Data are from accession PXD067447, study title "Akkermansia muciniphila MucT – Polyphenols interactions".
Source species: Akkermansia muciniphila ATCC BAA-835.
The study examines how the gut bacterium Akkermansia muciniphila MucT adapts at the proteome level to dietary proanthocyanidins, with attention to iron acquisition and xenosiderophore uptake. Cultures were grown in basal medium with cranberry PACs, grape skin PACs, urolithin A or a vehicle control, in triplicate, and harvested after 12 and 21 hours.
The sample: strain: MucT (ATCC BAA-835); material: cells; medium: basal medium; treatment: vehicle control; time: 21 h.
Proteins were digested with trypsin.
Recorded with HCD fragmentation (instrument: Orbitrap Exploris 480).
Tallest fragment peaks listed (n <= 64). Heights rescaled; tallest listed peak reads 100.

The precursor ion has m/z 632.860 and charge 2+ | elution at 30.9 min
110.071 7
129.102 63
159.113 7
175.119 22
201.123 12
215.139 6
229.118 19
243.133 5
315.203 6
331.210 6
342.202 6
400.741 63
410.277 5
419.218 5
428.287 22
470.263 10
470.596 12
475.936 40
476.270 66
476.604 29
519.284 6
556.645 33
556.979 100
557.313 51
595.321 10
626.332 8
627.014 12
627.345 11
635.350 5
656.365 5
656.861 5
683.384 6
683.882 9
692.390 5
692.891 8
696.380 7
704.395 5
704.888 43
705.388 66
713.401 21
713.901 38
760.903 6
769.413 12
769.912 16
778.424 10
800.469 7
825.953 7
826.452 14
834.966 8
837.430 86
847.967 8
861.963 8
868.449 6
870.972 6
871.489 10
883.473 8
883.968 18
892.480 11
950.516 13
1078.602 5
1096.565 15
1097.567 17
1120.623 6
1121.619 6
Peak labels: y(1) +R 175.119; y(7) 837.430; y(7)++ 419.218; y(8) +I 950.516; y(9) +K 1078.602; b(3) +SVK 315.203; b(4) +I 428.287; b(4)-H2O 410.277; a(2) 159.113
Top hit: SVKIPFSMSLR (strong, 90%)
Modifications: none
Theoretical neutral mass: 1263.7009 Da
Intensity explained: 15%
Cleavages seen: 4 of 10
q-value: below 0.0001
Protein: Putative sigma E regulatory protein, MucB/RseB (Amuc_1499, B2UL48)
Protein positions: 61-71
Residues whose order the peaks leave open: S1-V2, P5-L10